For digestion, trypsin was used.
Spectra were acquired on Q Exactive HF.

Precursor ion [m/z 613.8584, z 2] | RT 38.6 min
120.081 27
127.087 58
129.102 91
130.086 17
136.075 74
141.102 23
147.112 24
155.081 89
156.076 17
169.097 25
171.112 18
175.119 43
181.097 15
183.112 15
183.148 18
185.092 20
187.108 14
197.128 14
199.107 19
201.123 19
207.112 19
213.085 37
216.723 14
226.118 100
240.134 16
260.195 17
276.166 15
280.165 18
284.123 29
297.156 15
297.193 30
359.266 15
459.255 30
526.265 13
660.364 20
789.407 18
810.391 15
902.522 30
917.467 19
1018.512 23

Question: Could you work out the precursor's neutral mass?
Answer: Using (m/z − 1.00728) × 2, the mass is 1225.702 Da.

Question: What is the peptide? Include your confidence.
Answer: GPAVATGNTVVLK (almost certain, 99%)

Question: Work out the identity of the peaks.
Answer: 127.087 -> a2, 129.102 -> y1-H2O, 130.086 -> y1-NH3, 147.112 -> y1, 155.081 -> b2, 226.118 -> b3, 260.195 -> y2, 359.266 -> y3, 902.522 -> y9

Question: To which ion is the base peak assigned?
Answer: What appears at m/z 226.118 is b3, namely the first 3 residues (GPA), charge 1+.

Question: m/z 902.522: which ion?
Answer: m/z 902.522 is identified as y9, representing the last 9 residues (ATGNTVVLK), charge 1+.